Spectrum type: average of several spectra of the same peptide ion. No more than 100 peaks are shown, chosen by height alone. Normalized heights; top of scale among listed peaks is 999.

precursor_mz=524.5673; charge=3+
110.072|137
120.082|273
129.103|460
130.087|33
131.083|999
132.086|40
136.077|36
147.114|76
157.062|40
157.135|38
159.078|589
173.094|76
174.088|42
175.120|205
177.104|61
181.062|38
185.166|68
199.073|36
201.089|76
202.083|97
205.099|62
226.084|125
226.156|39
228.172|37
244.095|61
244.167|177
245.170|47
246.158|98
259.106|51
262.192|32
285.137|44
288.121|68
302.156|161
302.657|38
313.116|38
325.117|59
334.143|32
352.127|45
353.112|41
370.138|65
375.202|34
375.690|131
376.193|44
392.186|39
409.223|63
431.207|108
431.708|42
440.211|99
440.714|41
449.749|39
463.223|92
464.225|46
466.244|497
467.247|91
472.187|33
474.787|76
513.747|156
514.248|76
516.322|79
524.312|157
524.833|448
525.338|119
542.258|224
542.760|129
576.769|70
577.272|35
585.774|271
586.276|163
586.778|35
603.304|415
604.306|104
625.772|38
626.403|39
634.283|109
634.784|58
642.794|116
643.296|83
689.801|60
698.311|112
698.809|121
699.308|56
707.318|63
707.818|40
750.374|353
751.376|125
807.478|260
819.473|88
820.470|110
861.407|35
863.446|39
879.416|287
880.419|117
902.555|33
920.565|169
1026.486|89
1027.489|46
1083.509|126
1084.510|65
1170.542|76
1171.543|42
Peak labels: 110.072 is Imm-H; 120.082 is Imm-F; 131.083 is a2; 132.086 is a2 13C; 136.077 is Imm-Y; 159.078 is b2; 173.094 is int AE-CO; 174.088 is int NS-CO; 175.120 is y1; 177.104 is int GF-CO; 201.089 is int AE; 202.083 is int NS; 205.099 is int GF; 226.084 is int EN-H2O; 244.095 is int EN; 246.158 is y2; 259.106 is int NSG; 285.137 is int FH; 288.121 is b3; 302.156 is y5^2; 302.657 is y5^2 13C; 334.143 is int GFE; 375.690 is y6^2; 376.193 is y6^2 13C; 409.223 is y3; 431.207 is y7-H2O^2; 431.708 is y7-H2O^2 13C; 440.211 is y7^2; 440.714 is y7^2 13C; 466.244 is y4; 467.247 is y4 13C; 513.747 is y8^2; 514.248 is y8^2 13C; 542.258 is y9^2; 542.760 is y9^2 13C; 576.769 is y10-H2O^2; 577.272 is y10-H2O^2 13C; 585.774 is y10^2; 586.276 is y10^2 13C; 586.778 is y10^2 13C2; 603.304 is y5; 604.306 is y5 13C; 634.283 is y11-NH3^2; 634.784 is y11-NH3^2 13C; 642.794 is y11^2; 643.296 is y11^2 13C; 698.311 is y12-H2O^2; 698.809 is y12-NH3^2; 699.308 is y12-NH3^2 13C; 707.318 is y12^2; 707.818 is y12^2 13C; 750.374 is y6; 751.376 is y6 13C; 861.407 is y7-H2O; 879.416 is y7; 880.419 is y7 13C; 1026.486 is y8; 1027.489 is y8 13C; 1083.509 is y9; 1084.510 is y9 13C; 1170.542 is y10; 1171.543 is y10 13C
Candidate: SAENSGFEFHGYAR
Assignment confidence: almost certain
Alternative assignments: none close
Molecular formula: C69H94N20O23 | Calculated monoisotopic mass: 1570.6801 Da | Explained intensity: 71% | Residues the ladder does not order: S1-A2

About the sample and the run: Source species: Escherichia coli. Fragmentation by HCD.